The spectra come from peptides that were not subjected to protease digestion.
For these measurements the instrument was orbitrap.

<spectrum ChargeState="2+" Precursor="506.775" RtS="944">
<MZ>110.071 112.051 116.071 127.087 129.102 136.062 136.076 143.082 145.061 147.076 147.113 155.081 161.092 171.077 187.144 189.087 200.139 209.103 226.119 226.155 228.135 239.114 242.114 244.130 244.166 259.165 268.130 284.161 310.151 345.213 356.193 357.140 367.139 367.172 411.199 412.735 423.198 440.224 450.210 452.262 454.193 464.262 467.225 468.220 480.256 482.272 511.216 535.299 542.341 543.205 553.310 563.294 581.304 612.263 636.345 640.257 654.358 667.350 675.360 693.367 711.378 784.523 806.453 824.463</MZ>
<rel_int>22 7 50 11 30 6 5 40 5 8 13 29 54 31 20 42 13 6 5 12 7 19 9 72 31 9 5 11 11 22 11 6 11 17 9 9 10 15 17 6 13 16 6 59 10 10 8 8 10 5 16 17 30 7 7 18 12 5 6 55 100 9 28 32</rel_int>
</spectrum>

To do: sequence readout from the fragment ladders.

A neutral mass of 1011.535 Da follows from the precursor at m/z 506.775 with charge 2+.

y series, reading in from the C-terminus, initial value water plus a proton (19.018):
y1 147.113: +128.095 = K
y2 244.166: +97.053 = P
y3 345.213: +101.047 = T
y4 482.272: +137.059 = H
y5 553.310: +71.038 = A
y6 654.358: +101.048 = T
y7 711.378: +57.020 = G
y8 824.463: +113.085 = L/I
How far from the last y ion to MH+? 188.08 = tentatively G + M, or S + T, order unknown

Together the steps give <gap 188.08>LGTAHTPK, with each open stretch written as its mass. L = Leu or Ile.

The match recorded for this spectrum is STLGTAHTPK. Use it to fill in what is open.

ST accounts for the 188.08 gap (calc. 188.080).
Calculated mass 1011.535 Da; observed 1011.535 Da.

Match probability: 99%
Fragment matches: 110.071 -> H immonium; 129.102 -> y1-H2O; 147.113 -> y1; 161.092 -> a2; 171.077 -> b2-H2O; 189.087 -> b2; 209.103 -> int(AH); 226.155 -> y2-H2O; 239.114 -> int(HT); 244.166 -> y2; 284.161 -> b3-H2O; 310.151 -> int(TAH); 345.213 -> y3; 356.193 -> y7^2+; 367.172 -> int(GTAH); 411.199 -> int(TAHT); 412.735 -> y8^2+; 464.262 -> y4-H2O; 482.272 -> y4; 535.299 -> y5-H2O; 553.310 -> y5; 636.345 -> y6-H2O; 654.358 -> y6; 693.367 -> y7-H2O; 711.378 -> y7; 806.453 -> y8-H2O; 824.463 -> y8